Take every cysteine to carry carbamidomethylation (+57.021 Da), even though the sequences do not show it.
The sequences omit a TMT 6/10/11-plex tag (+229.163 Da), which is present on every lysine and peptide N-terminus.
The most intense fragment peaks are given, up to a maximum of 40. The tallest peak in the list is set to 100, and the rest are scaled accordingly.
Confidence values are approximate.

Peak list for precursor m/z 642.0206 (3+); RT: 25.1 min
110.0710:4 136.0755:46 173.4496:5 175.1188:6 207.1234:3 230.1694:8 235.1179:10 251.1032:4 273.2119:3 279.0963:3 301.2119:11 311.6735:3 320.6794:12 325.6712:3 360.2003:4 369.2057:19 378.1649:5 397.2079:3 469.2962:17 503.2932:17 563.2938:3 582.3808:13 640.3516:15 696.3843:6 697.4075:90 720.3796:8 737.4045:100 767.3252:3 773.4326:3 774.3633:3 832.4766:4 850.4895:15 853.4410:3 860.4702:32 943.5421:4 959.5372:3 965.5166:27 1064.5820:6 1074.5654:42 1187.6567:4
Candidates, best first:
#1 APALDYVDIPHSQIR, probability 0.99
Modifications: only the fixed ones | Chemical formula: C84[13C]4H139N22[15N]O25 | Error: -0.9 ppm | Matched intensity: 92% | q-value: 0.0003
Ions assigned: immonium H at 110.0710, immonium Y at 136.0755, y1 at 175.1188, internal PH-CO at 207.1234, tag ion at 230.1694, internal PH at 235.1179, internal DY-CO at 251.1032, a1 at 273.2119, internal DY at 279.0963, y5-H2O++ at 311.6735, y5++ at 320.6794, y6-H2O++ at 360.2003, y6++ at 369.2057, internal DYV at 378.1649, internal PALD at 397.2079, b3 at 469.2962, y4 at 503.2932, internal PHSQI at 563.2938, b4 at 582.3808, y5 at 640.3516, b5 at 697.4075, y6-NH3 at 720.3796, y6 at 737.4045, y7-H2O at 832.4766, y7 at 850.4895, b6 at 860.4702, b7 at 959.5372, y8 at 965.5166, y9 at 1064.5820, b8 at 1074.5654, b9 at 1187.6567

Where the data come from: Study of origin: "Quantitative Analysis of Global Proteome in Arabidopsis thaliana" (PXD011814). The sample derives from Arabidopsis thaliana. Experimental condition: material: seedling. The digest was prepared with trypsin. The fragmentation method was HCD, and the measurements were made on Q Exactive.